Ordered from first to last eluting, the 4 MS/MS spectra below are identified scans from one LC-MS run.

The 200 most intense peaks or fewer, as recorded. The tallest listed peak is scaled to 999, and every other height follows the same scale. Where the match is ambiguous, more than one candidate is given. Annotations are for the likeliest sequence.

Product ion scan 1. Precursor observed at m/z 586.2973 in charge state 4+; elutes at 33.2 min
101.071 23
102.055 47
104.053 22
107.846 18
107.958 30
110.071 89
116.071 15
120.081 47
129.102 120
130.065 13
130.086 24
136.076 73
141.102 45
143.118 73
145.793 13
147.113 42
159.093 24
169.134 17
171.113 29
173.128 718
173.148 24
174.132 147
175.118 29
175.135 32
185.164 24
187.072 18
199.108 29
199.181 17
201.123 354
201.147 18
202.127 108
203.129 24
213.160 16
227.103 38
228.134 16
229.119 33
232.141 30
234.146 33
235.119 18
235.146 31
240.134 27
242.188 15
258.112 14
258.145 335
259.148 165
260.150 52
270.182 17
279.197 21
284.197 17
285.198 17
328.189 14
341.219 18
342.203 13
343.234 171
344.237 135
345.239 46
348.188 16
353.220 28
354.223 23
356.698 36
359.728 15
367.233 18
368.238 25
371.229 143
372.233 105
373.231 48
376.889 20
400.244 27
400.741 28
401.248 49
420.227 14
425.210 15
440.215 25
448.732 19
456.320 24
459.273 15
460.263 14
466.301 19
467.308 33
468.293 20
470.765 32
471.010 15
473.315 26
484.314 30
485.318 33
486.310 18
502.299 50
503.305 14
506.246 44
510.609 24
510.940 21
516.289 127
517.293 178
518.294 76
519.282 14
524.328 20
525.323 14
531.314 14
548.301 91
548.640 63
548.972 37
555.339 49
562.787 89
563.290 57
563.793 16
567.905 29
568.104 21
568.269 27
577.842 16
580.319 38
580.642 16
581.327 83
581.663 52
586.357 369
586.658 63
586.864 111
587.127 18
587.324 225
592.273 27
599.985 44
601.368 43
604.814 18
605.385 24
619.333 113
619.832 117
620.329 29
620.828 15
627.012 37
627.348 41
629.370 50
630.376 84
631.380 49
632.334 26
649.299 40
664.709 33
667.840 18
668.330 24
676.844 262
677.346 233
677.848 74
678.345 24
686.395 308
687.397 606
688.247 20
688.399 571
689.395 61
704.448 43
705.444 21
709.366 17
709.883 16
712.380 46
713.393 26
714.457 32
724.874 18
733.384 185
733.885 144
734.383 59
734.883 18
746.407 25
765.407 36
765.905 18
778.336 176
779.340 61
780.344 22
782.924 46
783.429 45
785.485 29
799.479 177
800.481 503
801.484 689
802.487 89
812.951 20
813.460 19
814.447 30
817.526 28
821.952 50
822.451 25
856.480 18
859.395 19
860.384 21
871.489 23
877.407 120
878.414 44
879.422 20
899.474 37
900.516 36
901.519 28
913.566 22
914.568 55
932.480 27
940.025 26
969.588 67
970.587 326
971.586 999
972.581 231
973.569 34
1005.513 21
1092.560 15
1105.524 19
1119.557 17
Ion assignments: 147.113: y1 +K | 234.146: y2 +S | 348.188: y3 +N | 568.269: y5 +GY | 448.732: y8^2 +RTA | 506.246: y9^2 +D | 562.787: y10^2 +I | 619.333: y11^2 +L | 676.844: y12^2 +D | 733.384: y13^2 +L | 782.924: y14^2 +V | 420.227: b4 | 592.273: b6 +GD | 649.299: b7 +G | 778.336: b8 +E | 877.407: b9 +V | 1105.524: b11 +LD | 129.102: y1-H2O | 130.086: y1-NH3 | 440.215: y8-NH3^2 | 667.840: y12-H2O^2 | 668.330: y12-NH3^2 | 724.874: y13-NH3^2 | 240.134: b3-NH3 | 120.081: b3-H2O^2 | 859.395: b9-H2O | 860.384: b9-NH3 | 102.055: E immonium | 136.076: Y immonium | 563.290: y10^2 isotope | 563.793: y10^2 2nd isotope | 619.832: y11^2 isotope | 620.329: y11^2 2nd isotope | 620.828: y11^2 3rd isotope | 677.346: y12^2 isotope | 677.848: y12^2 2nd isotope | 678.345: y12^2 3rd isotope | 733.885: y13^2 isotope | 734.383: y13^2 2nd isotope | 734.883: y13^2 3rd isotope | 779.340: b8 isotope | 780.344: b8 2nd isotope | 783.429: y14^2 isotope | 878.414: b9 isotope | 879.422: b9 2nd isotope
Match: KAGYGDGEVLDLIDRTAGYNSK
Match probability: 90%
Another precursor seems to contribute: TVGIIGLGNIGR (2+, m/z 585.35): 175.118: y1 | 201.123: b2 | 232.141: y2 | 258.145: b3 | 371.229: b4 | 484.314: b5 | 516.289: y5 | 629.370: y6 | 686.395: y7 | 799.479: y8 | 969.588: y10

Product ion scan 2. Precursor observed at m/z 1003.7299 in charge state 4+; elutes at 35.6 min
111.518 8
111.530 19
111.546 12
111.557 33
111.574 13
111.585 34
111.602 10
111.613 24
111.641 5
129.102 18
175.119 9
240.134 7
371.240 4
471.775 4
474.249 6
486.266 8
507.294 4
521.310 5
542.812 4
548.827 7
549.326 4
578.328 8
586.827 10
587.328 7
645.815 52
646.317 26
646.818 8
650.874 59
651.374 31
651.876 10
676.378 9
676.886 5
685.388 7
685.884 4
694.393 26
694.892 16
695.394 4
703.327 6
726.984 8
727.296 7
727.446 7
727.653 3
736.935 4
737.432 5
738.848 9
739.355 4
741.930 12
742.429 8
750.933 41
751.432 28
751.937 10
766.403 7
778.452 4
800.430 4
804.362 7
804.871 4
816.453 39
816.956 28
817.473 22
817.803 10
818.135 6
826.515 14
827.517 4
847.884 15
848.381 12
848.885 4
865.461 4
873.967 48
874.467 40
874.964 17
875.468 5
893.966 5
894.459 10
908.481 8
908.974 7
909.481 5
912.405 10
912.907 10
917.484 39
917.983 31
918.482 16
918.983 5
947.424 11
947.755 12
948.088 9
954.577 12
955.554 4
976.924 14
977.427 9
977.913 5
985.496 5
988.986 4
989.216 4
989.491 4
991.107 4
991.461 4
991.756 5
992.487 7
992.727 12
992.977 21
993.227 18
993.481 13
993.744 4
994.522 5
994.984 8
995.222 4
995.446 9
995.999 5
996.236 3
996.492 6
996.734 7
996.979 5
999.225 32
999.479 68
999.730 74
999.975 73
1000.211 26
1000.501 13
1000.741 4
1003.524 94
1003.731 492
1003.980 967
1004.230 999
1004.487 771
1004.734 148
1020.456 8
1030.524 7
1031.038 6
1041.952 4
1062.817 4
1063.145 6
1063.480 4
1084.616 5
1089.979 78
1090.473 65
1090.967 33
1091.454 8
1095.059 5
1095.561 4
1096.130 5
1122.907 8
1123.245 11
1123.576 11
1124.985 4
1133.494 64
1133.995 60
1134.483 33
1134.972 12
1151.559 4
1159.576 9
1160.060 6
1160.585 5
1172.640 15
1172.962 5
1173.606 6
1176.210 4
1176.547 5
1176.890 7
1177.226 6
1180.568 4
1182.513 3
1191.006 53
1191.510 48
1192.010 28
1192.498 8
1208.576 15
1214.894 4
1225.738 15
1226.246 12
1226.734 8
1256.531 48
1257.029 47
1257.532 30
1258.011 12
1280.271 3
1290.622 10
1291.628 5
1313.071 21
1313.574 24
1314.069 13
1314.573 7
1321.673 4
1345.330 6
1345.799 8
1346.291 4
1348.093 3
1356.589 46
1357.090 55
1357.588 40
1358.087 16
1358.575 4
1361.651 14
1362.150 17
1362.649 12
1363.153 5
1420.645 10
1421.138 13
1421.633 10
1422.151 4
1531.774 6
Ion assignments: 175.119: y1 +R | 474.249: y4 +PAM | 1290.622: y13 | 645.815: y13^2 | 703.327: y14^2 +D | 738.848: y15^2 +A | 804.362: y16^2 +M | 847.884: y17^2 +S | 912.405: y18^2 +E | 976.924: y19^2 +E | 1089.979: y21^2 +PE | 726.984: y21^3 | 1133.494: y22^2 +S | 1191.006: y23^2 +D | 1256.531: y24^2 +M | 1313.071: y25^2 +L | 1356.589: y26^2 +S | 1420.645: y27^2 +K | 947.424: y27^3 | 991.107: y28^3 +M | 1176.210: y33^3 | 371.240: b3 +TLR | 486.266: b4 +D | 727.446: b6 +KL | 826.515: b7 +V | 954.577: b8 +Q | 521.310: b9^2 +S | 1172.640: b10 +M | 586.827: b10^2 | 650.874: b11^2 +K | 694.393: b12^2 +S | 750.933: b13^2 +L | 816.453: b14^2 +M | 873.967: b15^2 +D | 917.484: b16^2 +S | 1030.524: b18^2 +PE | 1095.059: b19^2 +E | 1159.576: b20^2 +E | 1361.651: b24^2 | 1124.985: y22-NH3^2 | 685.388: b12-H2O^2 | 741.930: b13-H2O^2 | 865.461: b15-NH3^2 | 908.481: b16-H2O^2 | 999.225: precursor-H2O^4 | 999.479: precursor-NH3^4 | 1003.731: precursor^4 | 587.328: b10^2 isotope | 646.317: y13^2 isotope | 646.818: y13^2 2nd isotope | 651.374: b11^2 isotope | 651.876: b11^2 2nd isotope | 685.884: b12-H2O^2 isotope | 694.892: b12^2 isotope | 695.394: b12^2 2nd isotope | 739.355: y15^2 isotope | 742.429: b13-H2O^2 isotope | 751.432: b13^2 isotope | 751.937: b13^2 2nd isotope | 804.871: y16^2 isotope | 816.956: b14^2 isotope | 827.517: b7 isotope | 848.381: y17^2 isotope | 848.885: y17^2 2nd isotope | 874.467: b15^2 isotope | 874.964: b15^2 2nd isotope | 875.468: b15^2 3rd isotope | 912.907: y18^2 isotope | 917.983: b16^2 isotope | 918.482: b16^2 2nd isotope | 918.983: b16^2 3rd isotope | 947.755: y27^3 isotope | 948.088: y27^3 2nd isotope | 977.427: y19^2 isotope | 999.730: precursor-NH3^4 isotope | 999.975: precursor-NH3^4 2nd isotope | 1003.980: precursor^4 isotope | 1004.230: precursor^4 2nd isotope | 1004.487: precursor^4 3rd isotope | 1090.473: y21^2 isotope | 1090.967: y21^2 2nd isotope | 1095.561: b19^2 isotope | 1133.995: y22^2 isotope | 1176.547: y33^3 isotope | 1176.890: y33^3 2nd isotope | 1177.226: y33^3 3rd isotope | 1191.510: y23^2 isotope | 1192.010: y23^2 2nd isotope | 1257.029: y24^2 isotope | 1257.532: y24^2 2nd isotope | 1291.628: y13 isotope | 1313.574: y25^2 isotope | 1314.069: y25^2 2nd isotope | 1314.573: y25^2 3rd isotope | 1357.090: y26^2 isotope | 1357.588: y26^2 2nd isotope | 1358.087: y26^2 3rd isotope | 1362.150: b24^2 isotope | 1362.649: b24^2 2nd isotope | 1363.153: b24^2 3rd isotope | 1421.138: y27^2 isotope | 1421.633: y27^2 2nd isotope
Match: TLRDKLVQSMKSLMDSPEEESMADGSSSSSAPRPAMR
Match probability: 99%

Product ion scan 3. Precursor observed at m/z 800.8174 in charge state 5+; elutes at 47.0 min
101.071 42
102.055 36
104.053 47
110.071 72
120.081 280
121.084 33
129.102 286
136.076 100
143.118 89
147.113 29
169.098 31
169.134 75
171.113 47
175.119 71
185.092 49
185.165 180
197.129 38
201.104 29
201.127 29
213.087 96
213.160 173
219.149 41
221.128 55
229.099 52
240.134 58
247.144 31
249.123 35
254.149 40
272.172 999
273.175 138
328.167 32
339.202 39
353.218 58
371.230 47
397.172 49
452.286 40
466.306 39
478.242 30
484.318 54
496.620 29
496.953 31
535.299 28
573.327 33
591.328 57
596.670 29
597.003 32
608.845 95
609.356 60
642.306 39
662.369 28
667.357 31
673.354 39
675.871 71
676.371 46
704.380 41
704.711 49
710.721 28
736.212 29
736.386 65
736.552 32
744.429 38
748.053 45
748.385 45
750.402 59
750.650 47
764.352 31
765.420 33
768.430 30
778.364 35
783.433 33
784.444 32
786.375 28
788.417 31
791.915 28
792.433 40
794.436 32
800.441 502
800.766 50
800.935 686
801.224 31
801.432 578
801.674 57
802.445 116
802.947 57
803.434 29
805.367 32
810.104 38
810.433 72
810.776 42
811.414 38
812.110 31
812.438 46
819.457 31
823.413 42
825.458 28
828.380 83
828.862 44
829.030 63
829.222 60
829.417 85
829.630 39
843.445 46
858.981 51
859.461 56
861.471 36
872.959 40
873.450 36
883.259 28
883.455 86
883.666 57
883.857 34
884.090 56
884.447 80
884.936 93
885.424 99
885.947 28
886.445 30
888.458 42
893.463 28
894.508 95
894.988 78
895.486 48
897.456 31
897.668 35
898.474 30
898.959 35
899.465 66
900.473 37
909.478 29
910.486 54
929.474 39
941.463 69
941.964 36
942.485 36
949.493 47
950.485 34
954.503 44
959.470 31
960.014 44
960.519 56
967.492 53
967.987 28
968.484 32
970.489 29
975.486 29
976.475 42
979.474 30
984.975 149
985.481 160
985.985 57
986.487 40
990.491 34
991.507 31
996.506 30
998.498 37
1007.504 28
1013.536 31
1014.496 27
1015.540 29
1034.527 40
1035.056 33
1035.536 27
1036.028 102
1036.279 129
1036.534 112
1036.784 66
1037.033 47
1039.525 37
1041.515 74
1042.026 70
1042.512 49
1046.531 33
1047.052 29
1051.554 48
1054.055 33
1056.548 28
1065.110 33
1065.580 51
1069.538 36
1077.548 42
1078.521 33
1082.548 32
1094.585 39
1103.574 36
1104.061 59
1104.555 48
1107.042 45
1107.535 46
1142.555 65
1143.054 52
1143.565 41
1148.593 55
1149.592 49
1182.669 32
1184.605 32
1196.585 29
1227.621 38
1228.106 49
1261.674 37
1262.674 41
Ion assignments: 175.119: y1 +R | 843.445: y7 | 642.306: y11^2 | 828.380: y14^2 +EQD | 941.463: y16^2 +LI | 984.975: y17^2 +S | 1041.515: y18^2 +L | 1107.042: y19^2 +M | 1142.555: y20^2 +A | 1227.621: y22^2 +GI | 823.413: b7 | 675.871: b12^2 | 535.299: b15^3 +PVG | 858.981: b16^2 +I | 894.508: b17^2 +A | 596.670: b17^3 | 960.014: b18^2 +M | 825.458: b23^3 | 883.455: y8-NH3 | 998.498: y9-NH3 | 976.475: y17-NH3^2 | 1015.540: b9-H2O | 667.357: b12-NH3^2 | 765.420: b14-NH3^2 | 1051.554: b20-NH3^2 | 101.071: a1 | 254.149: int. PVG | 102.055: E immonium | 104.053: M immonium | 110.071: H immonium | 120.081: F immonium | 121.084: F immonium isotope | 597.003: b17^3 isotope | 676.371: b12^2 isotope | 941.964: y16^2 isotope | 960.519: b18^2 isotope | 985.481: y17^2 isotope | 985.985: y17^2 2nd isotope | 986.487: y17^2 3rd isotope | 1042.026: y18^2 isotope | 1107.535: y19^2 isotope | 1143.054: y20^2 isotope | 1143.565: y20^2 2nd isotope
Match: QRHDASKPLFGLPVGIAMLSLIEQDHMDGGPNRMLR
Match probability: 90%

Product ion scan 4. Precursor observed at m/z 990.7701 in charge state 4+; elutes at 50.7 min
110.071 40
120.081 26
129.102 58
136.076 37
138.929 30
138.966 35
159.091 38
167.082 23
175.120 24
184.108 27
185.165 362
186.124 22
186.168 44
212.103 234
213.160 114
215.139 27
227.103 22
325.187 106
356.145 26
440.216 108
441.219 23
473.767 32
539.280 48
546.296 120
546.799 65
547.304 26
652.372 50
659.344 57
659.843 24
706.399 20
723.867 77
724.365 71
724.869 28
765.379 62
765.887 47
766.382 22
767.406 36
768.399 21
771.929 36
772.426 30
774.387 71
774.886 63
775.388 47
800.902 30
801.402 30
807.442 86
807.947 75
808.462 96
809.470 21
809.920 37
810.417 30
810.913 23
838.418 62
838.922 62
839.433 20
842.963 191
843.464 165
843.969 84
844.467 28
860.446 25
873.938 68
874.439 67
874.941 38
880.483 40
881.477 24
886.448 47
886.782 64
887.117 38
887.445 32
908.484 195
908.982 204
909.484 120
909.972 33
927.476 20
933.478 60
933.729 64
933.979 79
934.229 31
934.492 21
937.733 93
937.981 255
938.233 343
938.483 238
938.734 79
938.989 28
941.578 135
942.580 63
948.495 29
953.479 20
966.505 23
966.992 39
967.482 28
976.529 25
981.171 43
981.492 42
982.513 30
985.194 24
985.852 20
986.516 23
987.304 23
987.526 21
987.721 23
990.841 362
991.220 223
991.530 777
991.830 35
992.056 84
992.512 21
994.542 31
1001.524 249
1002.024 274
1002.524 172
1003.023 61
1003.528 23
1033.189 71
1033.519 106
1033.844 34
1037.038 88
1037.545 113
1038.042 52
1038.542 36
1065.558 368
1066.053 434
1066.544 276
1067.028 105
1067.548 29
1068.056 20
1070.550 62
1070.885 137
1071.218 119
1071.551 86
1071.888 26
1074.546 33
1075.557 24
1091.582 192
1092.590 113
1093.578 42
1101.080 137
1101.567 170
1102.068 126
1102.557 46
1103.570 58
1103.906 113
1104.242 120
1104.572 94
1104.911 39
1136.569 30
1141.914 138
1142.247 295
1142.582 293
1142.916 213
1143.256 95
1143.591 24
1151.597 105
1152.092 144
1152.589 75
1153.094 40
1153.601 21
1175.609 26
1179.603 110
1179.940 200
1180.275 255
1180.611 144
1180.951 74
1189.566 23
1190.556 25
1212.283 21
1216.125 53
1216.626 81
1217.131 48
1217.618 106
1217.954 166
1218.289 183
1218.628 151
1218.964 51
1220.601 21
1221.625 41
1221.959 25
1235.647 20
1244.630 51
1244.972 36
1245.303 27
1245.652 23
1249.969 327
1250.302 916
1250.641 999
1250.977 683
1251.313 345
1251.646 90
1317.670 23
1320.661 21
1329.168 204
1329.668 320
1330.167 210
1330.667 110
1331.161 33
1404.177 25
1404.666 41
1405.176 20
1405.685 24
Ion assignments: 175.120: y1 +R | 941.578: y9 | 706.399: y13^2 | 771.929: y14^2 +M | 807.442: y15^2 +A | 842.963: y16^2 +A | 908.484: y17^2 +M | 1001.524: y18^2 +W | 1037.038: y19^2 +A | 1065.558: y20^2 +G | 1101.080: y21^2 +A | 1151.597: y22^2 +T | 1216.125: y23^2 +E | 1329.168: y25^2 +PE | 886.448: y25^3 | 1070.550: y30^3 | 1103.570: y31^3 +V | 1141.914: y32^3 +D | 1179.603: y33^3 +L | 1217.618: y34^3 +N | 1249.969: y35^3 +P | 937.733: y35^4 | 213.160: b2 +VI | 652.372: b6 | 186.124: y3-H2O^2 | 992.512: y18-H2O^2 | 1320.661: y25-NH3^2 | 185.165: a2 | 986.516: precursor-NH3^4 | 184.108: int. PN-CO | 212.103: int. PN | 215.139: int. LT | 227.103: int. PE | 325.187: int. IPN | 356.145: int. PEE | 440.216: int. PNLD | 539.280: int. PNLDV | 159.091: W immonium | 186.168: a2 isotope | 441.219: int. PNLD isotope | 772.426: y14^2 isotope | 807.947: y15^2 isotope | 843.464: y16^2 isotope | 843.969: y16^2 2nd isotope | 844.467: y16^2 3rd isotope | 886.782: y25^3 isotope | 887.117: y25^3 2nd isotope | 887.445: y25^3 3rd isotope | 908.982: y17^2 isotope | 909.484: y17^2 2nd isotope | 937.981: y35^4 isotope | 938.233: y35^4 2nd isotope | 938.483: y35^4 3rd isotope | 942.580: y9 isotope | 1002.024: y18^2 isotope | 1002.524: y18^2 2nd isotope | 1003.023: y18^2 3rd isotope | 1037.545: y19^2 isotope | 1038.042: y19^2 2nd isotope | 1038.542: y19^2 3rd isotope | 1066.053: y20^2 isotope | 1070.885: y30^3 isotope | 1071.218: y30^3 2nd isotope | 1071.551: y30^3 3rd isotope | 1103.906: y31^3 isotope | 1104.242: y31^3 2nd isotope | 1104.572: y31^3 3rd isotope | 1142.247: y32^3 isotope | 1142.582: y32^3 2nd isotope | 1142.916: y32^3 3rd isotope | 1152.092: y22^2 isotope | 1152.589: y22^2 2nd isotope | 1153.094: y22^2 3rd isotope | 1179.940: y33^3 isotope | 1180.275: y33^3 2nd isotope | 1180.611: y33^3 3rd isotope | 1216.626: y23^2 isotope | 1217.131: y23^2 2nd isotope | 1217.954: y34^3 isotope | 1218.289: y34^3 2nd isotope | 1218.628: y34^3 3rd isotope | 1250.302: y35^3 isotope | 1250.641: y35^3 2nd isotope | 1250.977: y35^3 3rd isotope | 1329.668: y25^2 isotope | 1330.167: y25^2 2nd isotope | 1330.667: y25^2 3rd isotope
Match: VIPNLDVIRPADPEETAGAWMAAMQRADGPTALILTR
Match probability: 99%

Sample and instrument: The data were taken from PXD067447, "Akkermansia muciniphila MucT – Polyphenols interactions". Organism: Akkermansia muciniphila ATCC BAA-835. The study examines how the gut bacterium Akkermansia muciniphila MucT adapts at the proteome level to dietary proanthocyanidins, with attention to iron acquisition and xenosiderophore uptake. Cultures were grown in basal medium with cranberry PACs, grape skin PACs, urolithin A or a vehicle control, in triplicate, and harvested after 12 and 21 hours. Conditions of this sample: strain: MucT (ATCC BAA-835); material: cells; medium: basal medium; treatment: vehicle control; time: 12 h. Cleaved with trypsin. MS instrument: Orbitrap Exploris 480 | fragmentation: HCD.